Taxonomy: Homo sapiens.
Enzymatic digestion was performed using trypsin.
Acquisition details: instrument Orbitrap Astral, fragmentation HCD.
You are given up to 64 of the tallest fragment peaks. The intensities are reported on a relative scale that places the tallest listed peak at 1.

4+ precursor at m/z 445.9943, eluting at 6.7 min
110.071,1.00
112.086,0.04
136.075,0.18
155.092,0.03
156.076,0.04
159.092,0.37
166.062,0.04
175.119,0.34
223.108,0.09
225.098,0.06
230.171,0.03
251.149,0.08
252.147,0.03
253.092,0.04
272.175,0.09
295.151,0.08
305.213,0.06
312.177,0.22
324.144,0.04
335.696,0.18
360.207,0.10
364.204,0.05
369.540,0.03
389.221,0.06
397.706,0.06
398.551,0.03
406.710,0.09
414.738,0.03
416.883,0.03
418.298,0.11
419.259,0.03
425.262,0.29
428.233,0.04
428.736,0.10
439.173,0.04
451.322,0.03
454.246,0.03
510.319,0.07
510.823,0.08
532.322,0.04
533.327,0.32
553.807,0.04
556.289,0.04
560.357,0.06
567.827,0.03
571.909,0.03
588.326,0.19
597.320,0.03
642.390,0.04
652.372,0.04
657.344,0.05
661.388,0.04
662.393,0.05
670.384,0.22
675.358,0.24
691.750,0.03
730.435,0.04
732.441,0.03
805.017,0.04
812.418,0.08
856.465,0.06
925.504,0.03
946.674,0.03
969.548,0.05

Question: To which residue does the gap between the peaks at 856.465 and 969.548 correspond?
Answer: Delta = 113.083; match: leucine or isoleucine (L/I) (residue mass 113.084).

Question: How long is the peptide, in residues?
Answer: 11 residues long.

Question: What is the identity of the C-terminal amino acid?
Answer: Arginine (R).

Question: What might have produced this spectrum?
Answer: [TMTpro]-LDHWIHSYLHR [very high]

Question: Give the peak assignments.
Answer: 110.07 is imm H | 112.09 is imm R-NH3 | 136.08 is imm Y | 159.09 is imm W | 175.12 is y1 | 225.10 is int(HS) | 251.15 is int(IH) | 253.09 is int(DH) | 295.15 is y2-NH3 | 305.21 is intact tag | 312.18 is y2 | 324.14 is int(HW) | 335.70 is b3²⁺ | 369.54 is b6³⁺ | 397.71 is y6-H2O²⁺ | 398.55 is b7³⁺ | 406.71 is y6²⁺ | 416.88 is y9³⁺ | 418.30 is b1 | 425.26 is y3 | 428.74 is b4²⁺ | 439.17 is int(DHW) | 454.25 is y7-H2O²⁺ | 533.33 is b2 | 553.81 is b6²⁺ | 556.29 is y8²⁺ | 588.33 is y4 | 597.32 is b7²⁺ | 642.39 is a3 | 652.37 is b3-H2O | 657.34 is y5-H2O | 670.38 is b3 | 675.36 is y5 | 812.42 is y6 | 856.47 is b4 | 925.50 is y7 | 969.55 is b5

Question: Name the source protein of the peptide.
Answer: 1-phosphatidylinositol 4,5-bisphosphate phosphodiesterase delta-3 (PLCD3, Q8N3E9), residues 183 to 193.

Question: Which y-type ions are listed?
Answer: y1, y2, y3, y4, y5, y6, y7, y8 and y9.